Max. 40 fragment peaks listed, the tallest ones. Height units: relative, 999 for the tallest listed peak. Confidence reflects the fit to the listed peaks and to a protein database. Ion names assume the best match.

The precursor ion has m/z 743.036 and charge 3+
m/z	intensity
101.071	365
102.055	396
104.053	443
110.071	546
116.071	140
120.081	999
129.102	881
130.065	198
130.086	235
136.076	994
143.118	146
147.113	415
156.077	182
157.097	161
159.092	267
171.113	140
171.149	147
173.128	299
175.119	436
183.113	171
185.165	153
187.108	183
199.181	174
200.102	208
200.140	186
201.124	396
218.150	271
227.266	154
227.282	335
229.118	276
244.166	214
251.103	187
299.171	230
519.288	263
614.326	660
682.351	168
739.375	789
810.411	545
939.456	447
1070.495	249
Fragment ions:
| m/z | ion |
|---|---|
| 175.119 | y1 |
| 519.288 | y5 |
| 682.351 | y6 |
| 739.375 | y7 |
| 810.411 | y8 |
| 939.456 | y9 |
| 1070.495 | y10 |
| 200.102 | b2 |
| 299.171 | b3 |
| 101.071 | a1 |
| 102.055 | imm. E |
| 104.053 | imm. M |
| 136.076 | imm. Y |
Top hit: QAVVSAQSSLDAMEAGYSVGTR (90%)
Modifications: none | Elemental formula: C92H151N27O35S | Share of listed intensity explained: 41% | Backbone bonds with an ion: 9 of 21 | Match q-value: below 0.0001 | Neutral mass: 2226.086 Da | Residues the ladder does not order: Q1-A2, V4-A12, S18-T21

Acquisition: Protease for the digest: trypsin. The method of fragmentation was HCD.